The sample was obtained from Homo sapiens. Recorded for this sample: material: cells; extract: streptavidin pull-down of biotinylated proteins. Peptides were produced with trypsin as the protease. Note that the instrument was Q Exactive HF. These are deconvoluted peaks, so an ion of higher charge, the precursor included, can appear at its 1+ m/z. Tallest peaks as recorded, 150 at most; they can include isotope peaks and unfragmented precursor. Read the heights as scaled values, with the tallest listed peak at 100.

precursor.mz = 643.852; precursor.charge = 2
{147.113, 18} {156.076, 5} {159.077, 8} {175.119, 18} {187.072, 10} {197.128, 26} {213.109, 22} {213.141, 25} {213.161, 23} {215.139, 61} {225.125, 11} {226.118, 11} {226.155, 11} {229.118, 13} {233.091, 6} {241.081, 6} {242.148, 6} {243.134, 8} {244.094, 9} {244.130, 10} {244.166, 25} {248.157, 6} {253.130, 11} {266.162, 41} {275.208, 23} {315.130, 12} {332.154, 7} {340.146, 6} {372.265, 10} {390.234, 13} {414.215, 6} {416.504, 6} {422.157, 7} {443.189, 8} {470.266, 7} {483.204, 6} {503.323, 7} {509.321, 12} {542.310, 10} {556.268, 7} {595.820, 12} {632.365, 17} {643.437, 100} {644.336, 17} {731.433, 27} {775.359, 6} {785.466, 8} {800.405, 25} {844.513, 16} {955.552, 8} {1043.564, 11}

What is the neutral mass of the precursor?
The expression (m/z − 1.00728) × 2 evaluates to 1285.689 Da.

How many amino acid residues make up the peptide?
It has 11 residues.

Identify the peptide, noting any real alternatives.
ADQQLVEIDKK
Assignment confidence: firm

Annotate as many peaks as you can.
147.113 y1, 275.208 y2, 390.234 y3, 503.323 y4, 632.365 y5, 731.433 y6, 844.513 y7, 187.072 b2, 315.130 b3, 443.189 b4, 556.268 b5, 955.552 y8-17, 542.310 y9-17(2+), 159.077 a2, 470.266 int QLVE

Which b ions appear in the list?
b2, b3, b4 and b5.

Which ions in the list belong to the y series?
y1, y2, y3, y4, y5, y6 and y7.